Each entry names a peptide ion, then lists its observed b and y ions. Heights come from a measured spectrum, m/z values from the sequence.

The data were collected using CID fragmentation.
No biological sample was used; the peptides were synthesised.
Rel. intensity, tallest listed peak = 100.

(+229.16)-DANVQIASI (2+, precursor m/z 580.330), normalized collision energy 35
219.13 35 y2
290.17 29 y3
403.26 24 y4
530.28 12 b3
531.31 18 y5
629.35 24 b4
630.38 6 y6
757.40 71 b5
870.49 100 b6
941.53 88 b7

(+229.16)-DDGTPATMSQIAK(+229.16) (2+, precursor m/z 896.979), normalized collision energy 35
345.20 14 b1
376.28 37 y1
447.31 28 y2
460.22 68 b2
517.25 20 b3
539.81 3 y8²⁺
560.40 15 y3
588.34 2 y9²⁺
618.29 46 b4
638.86 4 y10²⁺
667.37 6 y11²⁺
688.46 9 y4
715.35 4 b5
724.88 1 y12²⁺
775.49 28 y5
786.38 17 b6
887.43 75 b7
906.53 11 y6
1007.58 22 y7
1018.47 11 b8
1078.61 12 y8
1105.50 9 b9
1175.67 100 y9
1233.56 20 b10
1276.71 5 y10
1333.73 64 y11
1346.65 17 b11
1417.68 22 b12
1448.76 12 y12

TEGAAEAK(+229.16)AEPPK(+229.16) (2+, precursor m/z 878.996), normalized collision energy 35
359.16 2 b4
376.28 41 y1
473.33 11 y2
494.27 3 b8²⁺
564.36 3 y6²⁺
570.38 68 y3
594.31 6 b10²⁺
599.88 18 y7²⁺
630.27 4 b7
642.84 1 b11²⁺
664.40 6 y8²⁺
691.36 2 b12²⁺
699.42 11 y4
699.92 4 y9²⁺
735.44 4 y10²⁺
763.95 48 y11²⁺
770.46 11 y5
828.47 14 y12²⁺
987.53 16 b8
1058.57 17 b9
1127.72 4 y6
1187.61 100 b10
1198.76 4 y7
1284.66 3 b11
1327.80 1 y8

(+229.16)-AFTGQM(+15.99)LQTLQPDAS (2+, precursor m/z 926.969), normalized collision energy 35
389.17 44 y4
448.28 2 b2
517.23 17 y5
549.32 1 b3
630.31 4 y6
731.36 6 y7
734.40 4 b5
859.42 5 y8
881.44 12 b6
972.50 3 y9
994.52 5 b7
1119.54 1 y10
1122.58 12 b8
1223.63 5 b9
1336.71 37 b10
1464.77 100 b11

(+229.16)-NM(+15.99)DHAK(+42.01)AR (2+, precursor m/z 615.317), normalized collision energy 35
246.16 1 y2
344.21 4 b1
372.17 1 b4²⁺
407.69 1 b5²⁺
416.26 2 y3
443.71 1 y7²⁺
487.30 2 y4
491.25 3 b2
492.74 6 b6²⁺
528.26 7 b7²⁺
606.28 100 b3
624.36 85 y5
739.38 4 y6
743.33 4 b4
814.37 2 b5
886.42 1 y7
984.48 2 b6
1055.51 5 b7

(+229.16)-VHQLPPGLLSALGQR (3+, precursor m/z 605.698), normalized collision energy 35
297.68 5 b3²⁺
354.22 8 b4²⁺
360.20 2 y3
402.75 3 b5²⁺
466.30 2 b2
473.28 2 y4
536.33 6 b8²⁺
544.32 1 y5
554.83 100 y11²⁺
592.87 5 b9²⁺
594.36 3 b3
631.35 3 y6
636.39 1 b10²⁺
671.91 1 b11²⁺
707.44 35 b4
728.45 4 b12²⁺
744.44 3 y7
1011.59 3 y10
1108.65 3 y11

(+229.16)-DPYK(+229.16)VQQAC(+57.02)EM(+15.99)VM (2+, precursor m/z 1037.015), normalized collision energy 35
345.20 27 b1
595.35 4 b6²⁺
659.38 12 b7²⁺
694.90 15 b8²⁺
774.92 15 b9²⁺
839.44 62 b10²⁺
864.92 8 y12²⁺
912.95 62 b11²⁺
962.57 100 b4
1061.64 15 b5
1189.70 15 b6
1317.76 12 b7
1388.79 12 b8
1728.83 23 y12

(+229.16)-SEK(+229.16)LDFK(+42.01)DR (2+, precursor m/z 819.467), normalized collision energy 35
290.15 1 y2
317.20 1 b1
418.22 1 y6²⁺
446.24 4 b2
460.25 2 y3
516.31 16 b5²⁺
589.84 4 b6²⁺
596.85 13 y7²⁺
607.32 98 y4
661.37 4 y8²⁺
674.90 5 b7²⁺
722.35 6 y5
732.41 49 b8²⁺
803.50 6 b3
835.43 3 y6
916.59 5 b4
1031.61 100 b5
1178.68 2 b6
1192.69 5 y7
1321.73 2 y8
1348.79 3 b7
1463.81 37 b8

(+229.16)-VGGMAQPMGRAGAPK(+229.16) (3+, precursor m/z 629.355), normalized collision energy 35
188.64 2 y1²⁺
237.17 2 y2²⁺
301.20 10 y4²⁺
329.24 14 b1
376.28 14 y1
386.26 6 b2
414.77 4 y6²⁺
443.28 10 b3
473.33 48 y2
508.80 2 y8²⁺
544.37 5 y3
557.32 25 y9²⁺
574.32 18 b4
601.39 31 y4
607.82 56 b10²⁺
621.35 4 y10²⁺
643.34 4 b11²⁺
645.36 10 b5
656.87 8 y11²⁺
671.85 4 b12²⁺
672.42 30 y5
707.37 12 b13²⁺
722.39 5 y12²⁺
750.90 17 y13²⁺
755.89 15 b14²⁺
773.42 51 b6
779.41 100 y14²⁺
870.47 2 b7
885.55 2 y7
1001.51 4 b8
1016.59 1 y8
1058.53 2 b9
1113.64 11 y9
1312.74 1 y11
1413.73 3 b13
1500.80 1 y13